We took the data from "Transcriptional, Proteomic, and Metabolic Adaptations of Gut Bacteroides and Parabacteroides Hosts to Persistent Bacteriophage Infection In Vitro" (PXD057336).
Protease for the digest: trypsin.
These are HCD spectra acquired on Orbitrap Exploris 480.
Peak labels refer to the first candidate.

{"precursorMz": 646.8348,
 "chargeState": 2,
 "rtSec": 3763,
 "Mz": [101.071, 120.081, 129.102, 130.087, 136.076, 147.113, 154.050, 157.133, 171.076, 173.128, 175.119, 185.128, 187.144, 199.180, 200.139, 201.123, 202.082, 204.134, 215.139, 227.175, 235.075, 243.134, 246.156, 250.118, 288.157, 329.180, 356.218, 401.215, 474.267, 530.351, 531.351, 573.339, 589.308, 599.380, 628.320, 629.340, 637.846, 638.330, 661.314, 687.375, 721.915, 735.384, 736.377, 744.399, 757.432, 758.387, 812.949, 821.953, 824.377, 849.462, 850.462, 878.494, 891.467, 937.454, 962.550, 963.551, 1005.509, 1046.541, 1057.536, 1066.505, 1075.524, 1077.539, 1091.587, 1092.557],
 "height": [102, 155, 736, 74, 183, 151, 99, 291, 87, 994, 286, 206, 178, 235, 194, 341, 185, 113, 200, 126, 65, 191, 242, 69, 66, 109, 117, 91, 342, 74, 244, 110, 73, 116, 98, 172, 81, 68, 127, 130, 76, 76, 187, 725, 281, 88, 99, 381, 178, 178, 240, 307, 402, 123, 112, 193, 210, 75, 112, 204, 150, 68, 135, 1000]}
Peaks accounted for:
- 120.081: imm(F)
- 173.128: a2
- 175.119: y1
- 201.123: b2
- 288.157: b3
- 474.267: y4
- 573.339: y5
- 687.375: y6
- 744.399: y7
- 891.467: y8
- 1005.509: y9
- 1075.524: y10-NH3
Ranking:
#1 SISNFGNVGLER	0.99
PTMs: none; Chemical formula: C55H89N17O19; Explained intensity: 30%; Bond coverage: 8 of 11; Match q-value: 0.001; Order taken from the database: S1-I2, G9-E11